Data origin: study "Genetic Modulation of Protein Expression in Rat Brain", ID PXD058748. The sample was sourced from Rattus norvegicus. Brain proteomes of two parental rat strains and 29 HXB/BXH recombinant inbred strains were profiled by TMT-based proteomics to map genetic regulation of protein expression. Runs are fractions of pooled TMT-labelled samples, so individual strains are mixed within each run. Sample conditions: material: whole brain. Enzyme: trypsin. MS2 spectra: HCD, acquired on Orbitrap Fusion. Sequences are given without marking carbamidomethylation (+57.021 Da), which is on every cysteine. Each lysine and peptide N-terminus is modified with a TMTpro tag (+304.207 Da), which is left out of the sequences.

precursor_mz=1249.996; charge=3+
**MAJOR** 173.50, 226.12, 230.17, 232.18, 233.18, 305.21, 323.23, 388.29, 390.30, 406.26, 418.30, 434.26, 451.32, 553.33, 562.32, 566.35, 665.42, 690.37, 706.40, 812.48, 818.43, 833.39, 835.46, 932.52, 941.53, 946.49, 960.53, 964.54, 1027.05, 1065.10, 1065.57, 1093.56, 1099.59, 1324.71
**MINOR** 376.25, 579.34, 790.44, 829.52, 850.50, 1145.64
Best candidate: QQQQQFPSLDDKPQFPGASAEFVDK (fairly high, 90%)
PTMs: only the fixed ones
Elemental formula: C150[13C]21H262N36[15N]6O51
Theoretical neutral mass: 3746.9726 Da
Matched intensity: 35%
Cleavages seen: 8 of 24
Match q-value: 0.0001
Protein: 2-oxoisovalerate dehydrogenase subunit alpha, mitochondrial (Bckdha, P11960)
Residues: 36-60
Observed mass: 3746.966 Da
Peak identities: y1 +K = 451.32, y2 +D = 566.35, y3 +V = 665.42, y4 +F = 812.48, y5 +E = 941.53, y7 +SA = 1099.59, y10 +PGA = 1324.71, y14²⁺ = 1065.10, int PGA = 226.12, int PSLDDK = 960.53, whole tag = 305.21